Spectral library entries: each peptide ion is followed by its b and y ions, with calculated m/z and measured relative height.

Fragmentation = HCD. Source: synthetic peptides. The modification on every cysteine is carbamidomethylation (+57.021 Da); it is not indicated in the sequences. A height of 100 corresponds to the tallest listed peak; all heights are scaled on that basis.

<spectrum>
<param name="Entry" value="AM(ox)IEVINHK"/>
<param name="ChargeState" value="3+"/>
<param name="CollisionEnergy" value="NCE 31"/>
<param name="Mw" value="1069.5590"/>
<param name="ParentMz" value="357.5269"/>
<productMz>142.589 147.113 199.611 219.080 256.153 284.172 305.687 332.164 370.208 398.215 426.751 461.206 500.268 511.299 560.275 610.367 673.359 739.410 852.494</productMz>
<intensity>2 44 1 67 13 26 3 21 4 100 19 27 17 53 8 51 1 61 2</intensity>
<label>"y2++" "y1" "y3++" "b2" "y4++" "y2" "y5++" "b3" "y6++" "y3" "y7++" "b4" "y8++" "y4" "b5" "y5" "b6" "y6" "y7"</label>
</spectrum>

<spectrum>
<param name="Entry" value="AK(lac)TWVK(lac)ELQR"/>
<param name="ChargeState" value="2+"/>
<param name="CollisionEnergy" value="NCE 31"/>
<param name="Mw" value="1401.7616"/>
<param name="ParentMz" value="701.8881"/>
<productMz>175.119 272.160 303.178 373.208 373.214 416.262 422.748 494.261 515.788 545.304 559.287 658.356 666.370 745.420 844.489 1030.568 1131.616 1331.732</productMz>
<intensity>100 68 17 45 45 14 3 1 5 30 4 20 5 68 48 27 92 1</intensity>
<label>"y1" "b2" "y2" "b3" "y5++" "y3" "y6++" "b7++" "y7++" "y4" "b4" "b5" "y9++" "y5" "y6" "y7" "y8" "y9"</label>
</spectrum>

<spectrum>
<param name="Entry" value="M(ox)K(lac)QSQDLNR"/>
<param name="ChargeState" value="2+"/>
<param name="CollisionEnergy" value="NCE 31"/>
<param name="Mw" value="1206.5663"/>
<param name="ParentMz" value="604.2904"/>
<productMz>175.119 289.162 346.158 348.159 402.246 476.217 517.273 645.331 691.308 732.363 860.422 919.419 1060.538</productMz>
<intensity>43 28 2 66 29 35 22 17 4 100 96 2 12</intensity>
<label>"y1" "y2" "b5++" "b2" "y3" "b3" "y4" "y5" "b5" "y6" "y7" "b7" "y8"</label>
</spectrum>

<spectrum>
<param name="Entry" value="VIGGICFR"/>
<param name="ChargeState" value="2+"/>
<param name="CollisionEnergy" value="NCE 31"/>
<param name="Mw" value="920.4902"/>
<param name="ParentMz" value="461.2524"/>
<productMz>175.119 213.160 322.187 327.203 411.718 482.218 595.302 652.324 709.345 822.429</productMz>
<intensity>9 12 3 2 2 7 2 5 100 9</intensity>
<label>"y1" "b2" "y2" "b4" "y7++" "y3" "y4" "y5" "y6" "y7"</label>
</spectrum>